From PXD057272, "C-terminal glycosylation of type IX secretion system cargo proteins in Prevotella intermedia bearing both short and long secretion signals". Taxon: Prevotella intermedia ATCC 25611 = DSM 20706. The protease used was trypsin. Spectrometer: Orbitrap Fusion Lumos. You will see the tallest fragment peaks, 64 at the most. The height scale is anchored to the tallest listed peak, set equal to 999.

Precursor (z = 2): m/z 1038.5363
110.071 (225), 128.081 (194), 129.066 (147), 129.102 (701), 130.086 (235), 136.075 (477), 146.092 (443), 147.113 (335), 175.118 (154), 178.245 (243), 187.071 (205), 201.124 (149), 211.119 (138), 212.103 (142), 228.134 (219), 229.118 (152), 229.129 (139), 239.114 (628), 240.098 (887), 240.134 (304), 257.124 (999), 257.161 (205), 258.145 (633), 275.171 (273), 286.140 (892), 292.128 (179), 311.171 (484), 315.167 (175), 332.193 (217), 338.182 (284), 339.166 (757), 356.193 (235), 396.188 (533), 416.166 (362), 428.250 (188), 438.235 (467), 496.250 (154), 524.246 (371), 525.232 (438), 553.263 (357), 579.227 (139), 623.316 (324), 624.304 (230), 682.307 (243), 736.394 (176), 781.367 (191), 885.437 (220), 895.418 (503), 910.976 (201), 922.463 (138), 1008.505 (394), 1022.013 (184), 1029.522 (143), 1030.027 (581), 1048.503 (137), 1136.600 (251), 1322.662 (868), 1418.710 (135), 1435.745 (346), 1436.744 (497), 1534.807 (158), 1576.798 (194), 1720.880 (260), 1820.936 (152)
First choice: QQVGEVLGEKINVQ(+0.98)DYQK, 99%
Calculated monoisotopic mass: 2075.0535 Da | Cleavages seen: 14 of 17 | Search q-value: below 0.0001 | Observed mass: 2075.058 Da | Residues whose order the peaks leave open: G4-E5, G8-E9
Fragment ions: 129.102 is y1-H2O, 130.086 is y1-NH3, 136.075 is imm Y, 147.113 is y1, 187.071 is int. GE, 201.124 is int. EV-CO, 228.134 is int. QV, 229.118 is int. EV, 229.129 is a2, 239.114 is b2-H2O, 240.098 is b2-NH3, 257.124 is b2, 257.161 is y2-H2O, 258.145 is y2-NH3, 275.171 is y2, 286.140 is int. VGE, 292.128 is int. YQ, 315.167 is int. GEK, 338.182 is b3-H2O, 339.166 is b3-NH3, 356.193 is b3, 396.188 is b4-NH3, 428.250 is int. LGEK, 438.235 is y3, 524.246 is b5-H2O, 525.232 is b5-NH3, 553.263 is y4, 623.316 is b6-H2O, 624.304 is b6-NH3, 682.307 is y5, 736.394 is b7-H2O, 781.367 is y6, 895.418 is y7, 922.463 is b9-H2O, 1008.505 is y8, 1029.522 is parent-H2O²⁺, 1030.027 is parent-NH3²⁺, 1136.600 is y9, 1322.662 is y11, 1418.710 is y12-NH3, 1435.745 is y12, 1436.744 is y12 M+1, 1534.807 is y13, 1720.880 is y15